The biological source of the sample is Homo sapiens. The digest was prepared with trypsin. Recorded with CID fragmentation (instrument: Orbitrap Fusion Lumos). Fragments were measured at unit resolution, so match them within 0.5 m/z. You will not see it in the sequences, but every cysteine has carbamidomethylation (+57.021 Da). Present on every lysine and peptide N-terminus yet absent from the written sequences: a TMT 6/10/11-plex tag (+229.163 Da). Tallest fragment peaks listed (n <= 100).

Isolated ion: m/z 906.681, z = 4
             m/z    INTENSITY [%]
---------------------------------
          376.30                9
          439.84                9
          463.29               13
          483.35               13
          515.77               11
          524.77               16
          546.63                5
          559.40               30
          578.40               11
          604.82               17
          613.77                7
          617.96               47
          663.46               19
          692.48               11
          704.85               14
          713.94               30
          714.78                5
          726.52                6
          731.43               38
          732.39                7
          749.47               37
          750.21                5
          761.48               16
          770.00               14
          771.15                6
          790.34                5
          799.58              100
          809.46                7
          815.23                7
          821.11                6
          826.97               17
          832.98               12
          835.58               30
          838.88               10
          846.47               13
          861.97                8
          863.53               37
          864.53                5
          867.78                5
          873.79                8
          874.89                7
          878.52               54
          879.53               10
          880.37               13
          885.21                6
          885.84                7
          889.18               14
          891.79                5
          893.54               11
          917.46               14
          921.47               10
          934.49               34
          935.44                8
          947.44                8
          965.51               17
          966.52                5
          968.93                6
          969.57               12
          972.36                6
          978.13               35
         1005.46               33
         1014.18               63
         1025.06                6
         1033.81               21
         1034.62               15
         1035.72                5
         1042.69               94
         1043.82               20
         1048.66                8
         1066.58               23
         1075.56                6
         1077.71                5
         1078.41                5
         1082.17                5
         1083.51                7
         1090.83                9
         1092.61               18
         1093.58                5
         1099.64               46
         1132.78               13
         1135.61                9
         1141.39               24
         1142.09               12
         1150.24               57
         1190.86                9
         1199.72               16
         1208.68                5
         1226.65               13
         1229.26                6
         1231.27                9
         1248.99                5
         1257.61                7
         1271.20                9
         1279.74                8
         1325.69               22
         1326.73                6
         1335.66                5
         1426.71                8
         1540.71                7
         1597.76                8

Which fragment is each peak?
ion	m/z
y1	376.30
y2	463.29
b7^2	483.35
y3	578.40
y4	692.48
b11^2	713.94
y13^2	726.52
b5	731.43
y5	749.47
y14^2	770.00
b13^2	799.58
y15^2	835.58
y6-NH3	846.47
y6	863.53
y6+i	864.53
b6	878.52
b6+i	879.53
b15^2	921.47
y7	934.49
y7+i	935.44
b7-H2O	947.44
b7 or y17^2	965.51
b16^2	978.13
y8	1005.46
y18^2	1014.18
y19^2	1042.69
b8-H2O	1048.66
b8	1066.58
y9-NH3	1075.56
y9	1092.61
y9+i	1093.58
y20^2	1099.64
y21^2	1150.24
y22^2	1199.72
b9-H2O	1208.68
b9	1226.65
b21^2	1231.27
b22-H2O^2	1257.61
y23^2	1279.74
b10	1325.69
b10+i	1326.73
b11	1426.71
b12	1540.71
b13	1597.76

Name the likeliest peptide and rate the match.
GSDELFSTCVTNGPFIMSSNSASAANGNDSK
P(correct): 0.99

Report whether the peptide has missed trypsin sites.
None were missed.